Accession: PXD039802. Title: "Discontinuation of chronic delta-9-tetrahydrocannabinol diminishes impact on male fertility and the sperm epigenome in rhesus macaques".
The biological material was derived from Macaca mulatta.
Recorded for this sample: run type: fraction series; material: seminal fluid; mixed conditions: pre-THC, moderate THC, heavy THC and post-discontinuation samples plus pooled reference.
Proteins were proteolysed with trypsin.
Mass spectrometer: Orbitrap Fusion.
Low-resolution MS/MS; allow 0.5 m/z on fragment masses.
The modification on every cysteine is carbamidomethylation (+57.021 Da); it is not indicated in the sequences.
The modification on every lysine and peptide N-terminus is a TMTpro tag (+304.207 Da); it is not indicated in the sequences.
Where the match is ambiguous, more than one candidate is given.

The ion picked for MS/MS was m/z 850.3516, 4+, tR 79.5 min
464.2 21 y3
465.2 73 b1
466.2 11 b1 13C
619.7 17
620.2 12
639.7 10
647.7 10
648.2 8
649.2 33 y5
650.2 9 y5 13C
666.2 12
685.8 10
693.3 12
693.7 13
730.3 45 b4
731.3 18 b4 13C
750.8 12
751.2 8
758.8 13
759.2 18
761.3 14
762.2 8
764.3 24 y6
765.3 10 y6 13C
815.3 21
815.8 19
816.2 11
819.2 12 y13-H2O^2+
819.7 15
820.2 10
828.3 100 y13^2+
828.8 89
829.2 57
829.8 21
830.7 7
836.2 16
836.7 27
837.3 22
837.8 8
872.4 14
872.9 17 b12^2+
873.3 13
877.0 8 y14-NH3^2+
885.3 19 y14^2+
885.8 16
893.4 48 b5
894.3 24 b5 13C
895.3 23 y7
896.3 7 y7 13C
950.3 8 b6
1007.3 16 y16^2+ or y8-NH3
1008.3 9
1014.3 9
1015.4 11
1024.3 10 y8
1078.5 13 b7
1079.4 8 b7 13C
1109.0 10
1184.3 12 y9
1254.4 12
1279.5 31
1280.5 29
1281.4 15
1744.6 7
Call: CPPAYGQCM[+15.9949]MLNPPNYCEMDGQCER (prob. 0.60); else CPPAYGQCMM[+15.9949]LNPPNYCEMDGQCER (prob. 0.40)
Same sequence; the site is what is uncertain.
Organism: Macaca mulatta; Observed mass: 3397.377 Da